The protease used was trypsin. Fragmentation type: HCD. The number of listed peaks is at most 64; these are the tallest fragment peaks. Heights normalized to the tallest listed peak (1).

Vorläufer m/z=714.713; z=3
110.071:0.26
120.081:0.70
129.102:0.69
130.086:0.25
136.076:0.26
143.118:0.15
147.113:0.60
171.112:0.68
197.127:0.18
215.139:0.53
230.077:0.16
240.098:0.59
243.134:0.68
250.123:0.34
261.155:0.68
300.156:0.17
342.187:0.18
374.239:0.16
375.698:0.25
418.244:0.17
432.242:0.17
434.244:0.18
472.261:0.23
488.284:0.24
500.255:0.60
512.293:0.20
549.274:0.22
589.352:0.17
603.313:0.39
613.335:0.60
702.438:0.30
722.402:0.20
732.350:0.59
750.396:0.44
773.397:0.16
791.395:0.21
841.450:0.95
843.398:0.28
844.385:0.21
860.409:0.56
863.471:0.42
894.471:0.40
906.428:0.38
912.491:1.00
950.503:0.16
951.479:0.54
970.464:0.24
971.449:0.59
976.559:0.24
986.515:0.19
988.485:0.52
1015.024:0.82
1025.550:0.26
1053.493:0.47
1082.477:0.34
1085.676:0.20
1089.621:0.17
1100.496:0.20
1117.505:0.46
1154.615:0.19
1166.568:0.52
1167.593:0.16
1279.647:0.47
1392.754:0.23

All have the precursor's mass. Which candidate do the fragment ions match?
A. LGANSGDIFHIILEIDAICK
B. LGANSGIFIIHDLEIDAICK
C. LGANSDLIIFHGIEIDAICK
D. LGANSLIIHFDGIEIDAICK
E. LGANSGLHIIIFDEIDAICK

Result: E, LGANSGLHIIIFDEIDAICK. b and y ions matched in the spectrum: 9 for A, 10 for B, 8 for C, 8 for D and 21 for E.

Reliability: 99%
Annotated peaks:
110.071: Imm-H
120.081: Imm-F
129.102: y(1)-H2O
130.086: y(1)-NH3
143.118: a(2)
147.113: y(1)
171.112: b(2)
215.139: internal-EI-CO
243.134: internal-EI
250.123: y(2)
300.156: internal-IDA
375.698: b(8)++
432.242: b(9)++
434.244: y(4)
500.255: b(6)
549.274: y(5)
613.335: b(7)
750.396: b(8)
773.397: y(7)-H2O
791.395: y(7)
841.450: y(15)-H2O++
863.471: b(9)
906.428: y(8)
976.559: b(10)
986.515: y(18)++
1015.024: y(19)++
1053.493: y(9)
1089.621: b(11)
1166.568: y(10)
1279.647: y(11)
1392.754: y(12)